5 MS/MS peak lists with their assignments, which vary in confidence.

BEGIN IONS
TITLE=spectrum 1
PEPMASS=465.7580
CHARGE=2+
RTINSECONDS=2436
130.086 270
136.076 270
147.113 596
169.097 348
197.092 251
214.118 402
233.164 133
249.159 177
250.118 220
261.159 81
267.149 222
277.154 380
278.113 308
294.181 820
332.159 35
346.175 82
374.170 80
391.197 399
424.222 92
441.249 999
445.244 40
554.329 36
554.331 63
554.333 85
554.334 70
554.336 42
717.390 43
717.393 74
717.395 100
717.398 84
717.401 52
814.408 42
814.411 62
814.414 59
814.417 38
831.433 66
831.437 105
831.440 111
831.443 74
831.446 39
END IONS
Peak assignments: 441.249 = b4+; 147.113 = y1+; 214.118 = b2+; 391.197 = y3+; 130.086 = y1-NH3+; 197.092 = b2-NH3+; 831.440 = y7+; 717.395 = y6+; 424.222 = b4-NH3+; 374.170 = y3-NH3+; 814.414 = y7-NH3+
Candidate peptides:
#1 VNINVP[Oxidation]MK (prob. 0.45)
#2 VNINVPM[Oxidation]K (prob. 0.30)
The doubt is over which residue is modified.

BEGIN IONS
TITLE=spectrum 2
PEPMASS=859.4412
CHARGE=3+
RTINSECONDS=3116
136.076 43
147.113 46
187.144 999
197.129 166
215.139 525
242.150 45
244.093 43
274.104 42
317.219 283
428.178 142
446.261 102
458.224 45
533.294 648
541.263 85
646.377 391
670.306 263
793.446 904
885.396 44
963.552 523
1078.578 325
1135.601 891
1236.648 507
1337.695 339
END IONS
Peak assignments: 187.144 = a2+; 793.446 = y7+; 1135.601 = y11+; 533.294 = y5+; 215.139 = b2+; 963.552 = y9+; 1236.648 = y12+; 646.377 = y6+; 1337.695 = y13+; 1078.578 = y10+; 317.219 = y3+; 670.306 = b6+; 197.129 = b2-H2O+; 428.178 = internal-QPDS; 446.261 = y4+; 541.263 = internal-PDSQL; 147.113 = y1+; 458.224 = b4+; 242.150 = internal-QL; 885.396 = b8+; 244.093 = internal-N[Deamidated]Q; 274.104 = internal-TGN[Deamidated]
Candidate peptides:
#1 TLN[Deamidated]QPDSQLQLTTGN[Deamidated]GLFLSEGLK (prob. 0.55)
#2 TLNQ[Deamidated]PDSQLQLTTGN[Deamidated]GLFLSEGLK (prob. 0.40)
The doubt is over which residue is modified.

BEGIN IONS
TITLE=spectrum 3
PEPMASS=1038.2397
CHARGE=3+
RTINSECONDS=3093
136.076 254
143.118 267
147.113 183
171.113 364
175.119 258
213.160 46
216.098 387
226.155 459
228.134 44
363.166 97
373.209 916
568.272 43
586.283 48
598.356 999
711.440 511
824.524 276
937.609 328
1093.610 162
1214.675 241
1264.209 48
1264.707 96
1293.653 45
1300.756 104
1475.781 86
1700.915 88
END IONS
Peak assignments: 598.356 = y5+; 373.209 = y3+; 711.440 = y6+; 226.155 = internal-PK; 171.113 = b2+; 937.609 = y8+; 824.524 = y7+; 143.118 = a2+; 1214.675 = y21++; 147.113 = y1+; 1093.610 = y19++; 1300.756 = y11+; 1264.707 = y22++ iso1; 1700.915 = y15+; 586.283 = b6+; 1264.209 = y22++; 213.160 = internal-VL; 228.134 = internal-QV; 568.272 = b6-H2O+
Candidate peptides:
#1 VAEGTQVLELPFKGDDITM[Dioxidation]VLILPKPEK (prob. 0.35)

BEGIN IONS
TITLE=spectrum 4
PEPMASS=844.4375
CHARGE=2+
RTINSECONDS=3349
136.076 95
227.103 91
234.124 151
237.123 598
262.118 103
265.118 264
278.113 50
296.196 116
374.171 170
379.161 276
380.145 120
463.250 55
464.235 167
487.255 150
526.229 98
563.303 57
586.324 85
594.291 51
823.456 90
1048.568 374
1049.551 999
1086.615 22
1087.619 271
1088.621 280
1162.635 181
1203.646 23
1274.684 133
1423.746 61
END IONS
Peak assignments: 1049.551 = y9+; 237.123 = a2+; 379.161 = b3+; 265.118 = b2+; 1162.635 = y10+; 374.171 = internal-PEF; 464.235 = y4+; 234.124 = internal-NF-CO; 487.255 = internal-FLPE; 262.118 = internal-NF; 526.229 = b4+; 136.076 = imm. Y; 227.103 = internal-PE; 823.456 = y7+; 586.324 = internal-PEFLV; 1423.746 = y12+; 563.303 = y5+; 278.113 = internal-YN
Candidate peptides:
#1 TYNFLPEFLVSTQ[Deamidated]K (prob. 0.95)
Chemical formula: C80H118N16O24

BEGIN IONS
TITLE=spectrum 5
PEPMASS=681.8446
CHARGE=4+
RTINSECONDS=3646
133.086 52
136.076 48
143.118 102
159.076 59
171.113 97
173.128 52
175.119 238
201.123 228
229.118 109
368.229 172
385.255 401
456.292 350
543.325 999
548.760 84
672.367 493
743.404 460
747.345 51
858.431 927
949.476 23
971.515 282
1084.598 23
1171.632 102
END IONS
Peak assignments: 543.325 = y5+; 858.431 = y8+; 672.367 = y6+; 743.404 = y7+; 385.255 = y3+; 456.292 = y4+; 971.515 = y9+; 175.119 = y1+; 201.123 = internal-SL; 368.229 = y3-NH3+; 229.118 = internal-DI; 143.118 = a2+; 1171.632 = y11+; 171.113 = b2+; 159.076 = internal-GT; 173.128 = internal-SL-CO; 747.345 = b7-H2O+; 136.076 = imm. Y; 949.476 = b9+; 1084.598 = y10+
Candidate peptides:
#1 VAGTWYSLAM[Oxidation]AASDISLLDAQ[Deamidated]SAPLR (prob. 0.85)
Chemical formula: C120H190N30O40S

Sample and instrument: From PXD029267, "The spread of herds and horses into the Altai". The sample was taken from Homo sapiens. Enzymatic digestion was performed using trypsin. Instrument | Q Exactive HF.